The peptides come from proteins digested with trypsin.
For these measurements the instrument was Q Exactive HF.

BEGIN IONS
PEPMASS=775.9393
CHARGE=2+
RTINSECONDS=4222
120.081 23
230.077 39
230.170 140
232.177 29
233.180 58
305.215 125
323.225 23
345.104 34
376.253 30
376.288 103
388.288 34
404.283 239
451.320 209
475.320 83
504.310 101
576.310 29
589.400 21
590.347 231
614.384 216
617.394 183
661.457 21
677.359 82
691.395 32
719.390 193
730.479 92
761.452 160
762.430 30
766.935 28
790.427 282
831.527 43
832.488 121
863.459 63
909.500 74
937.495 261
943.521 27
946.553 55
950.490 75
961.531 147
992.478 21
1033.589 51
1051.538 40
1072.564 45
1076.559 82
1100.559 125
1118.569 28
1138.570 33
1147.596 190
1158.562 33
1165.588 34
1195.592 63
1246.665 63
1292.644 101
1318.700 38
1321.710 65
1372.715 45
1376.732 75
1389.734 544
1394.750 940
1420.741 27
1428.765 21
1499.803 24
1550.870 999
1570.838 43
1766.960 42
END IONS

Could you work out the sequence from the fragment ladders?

The neutral mass is 1549.864 Da for the 2+ precursor at m/z 775.9393.

y series, reading in from the C-terminus, initial value water plus a proton (19.018):
y1 451.320: +432.302 = K(+304.21)
y2 614.384: +163.064 = Y
y3 761.452: +147.068 = F
y4 832.488: +71.036 = A
y5 961.531: +129.043 = E
y6 1076.559: +115.028 = D
y7 1147.596: +71.037 = A
From the last y ion up to MH+: 403.28 = V with the terminal +304.21

b series (read from the N-terminus; start 1.007, a proton):
b1 404.283: +403.276 = V with the terminal +304.21
b2 475.320: +71.037 = A
b3 590.347: +115.027 = D
b4 719.390: +129.043 = E
b5 790.427: +71.037 = A
b6 937.495: +147.068 = F
b7 1100.559: +163.064 = Y
Subtracting water and the last b ion from MH+: 432.30 = K(+304.21)

Match: [TMTpro]-VADEAFYK[TMTpro], calculated mass 1549.864 Da.

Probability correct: 99%
Peak assignments:
- p, 1550.870
- b5, 790.427
- b6, 937.495
- b1, 404.283
- b3, 590.347
- y2, 614.384
- y1, 451.320
- b4, 719.390
- y7, 1147.596
- y3, 761.452
- y5, 961.531
- b7, 1100.559
- cleaved tag, 305.215
- y4, 832.488
- a1, 376.288
- b2, 475.320
- y6, 1076.559
- a6, 909.500
- a7, 1072.564
- a4, 691.395
- a5, 762.430
- p-H2O^2, 766.935
- y5-H2O, 943.521
- Imm-F, 120.081